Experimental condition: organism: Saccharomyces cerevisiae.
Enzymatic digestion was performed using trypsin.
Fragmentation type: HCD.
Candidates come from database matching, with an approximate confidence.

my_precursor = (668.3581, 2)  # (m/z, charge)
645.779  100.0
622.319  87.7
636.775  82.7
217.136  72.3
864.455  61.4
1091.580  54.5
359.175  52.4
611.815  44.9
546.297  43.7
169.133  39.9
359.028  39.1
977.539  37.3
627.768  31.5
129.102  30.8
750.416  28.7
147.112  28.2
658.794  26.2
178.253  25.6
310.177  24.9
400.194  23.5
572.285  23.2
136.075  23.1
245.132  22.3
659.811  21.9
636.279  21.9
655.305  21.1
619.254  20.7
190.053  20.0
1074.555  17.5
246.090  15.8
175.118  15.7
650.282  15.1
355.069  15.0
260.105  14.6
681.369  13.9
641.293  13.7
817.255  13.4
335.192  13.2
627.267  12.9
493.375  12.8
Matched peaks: y1-H2O 129.102; immonium Y 136.075; y1 147.112; a2 217.136; b2 245.132; internal-MN 246.090; y2 310.177; b3 359.175; y9^2 546.297; y10^2 611.815; y5 622.319; y6 750.416; y7 864.455; y8 977.539; y9-NH3 1074.555; y9 1091.580
Leading candidate: IMNLNKPSQYK
ID confidence: confident
Mass error: -0.0 ppm; Intensity explained: 50%; Residues whose order the peaks leave open: P7-Q9